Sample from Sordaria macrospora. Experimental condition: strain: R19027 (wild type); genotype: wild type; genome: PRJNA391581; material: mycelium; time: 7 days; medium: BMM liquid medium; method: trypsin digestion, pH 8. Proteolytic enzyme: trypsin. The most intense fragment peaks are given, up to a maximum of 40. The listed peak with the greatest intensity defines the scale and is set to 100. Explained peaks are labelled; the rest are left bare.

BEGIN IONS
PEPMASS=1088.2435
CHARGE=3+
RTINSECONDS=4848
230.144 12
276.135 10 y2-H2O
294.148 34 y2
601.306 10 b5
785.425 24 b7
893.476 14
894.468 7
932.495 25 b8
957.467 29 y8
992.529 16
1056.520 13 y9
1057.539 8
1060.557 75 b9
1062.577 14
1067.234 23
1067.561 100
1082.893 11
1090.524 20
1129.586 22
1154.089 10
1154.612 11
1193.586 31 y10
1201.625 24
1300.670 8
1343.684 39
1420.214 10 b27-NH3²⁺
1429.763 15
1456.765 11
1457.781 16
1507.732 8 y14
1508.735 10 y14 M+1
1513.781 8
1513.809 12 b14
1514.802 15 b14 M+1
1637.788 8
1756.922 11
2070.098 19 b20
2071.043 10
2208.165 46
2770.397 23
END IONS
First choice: FRAPEALFQPSVLGLESGGIHVTTFNSIM(ox)K [high, 90%]
Mods: oxidation on M29; Elemental formula: C148H232N38O43S; Matched intensity: 40%; Bonds covered: 10 of 29; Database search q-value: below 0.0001; Order taken from the database: F1-E5, A6-L7, P10-G14, L15-E16, S17-I20, T23-I28, M29-K30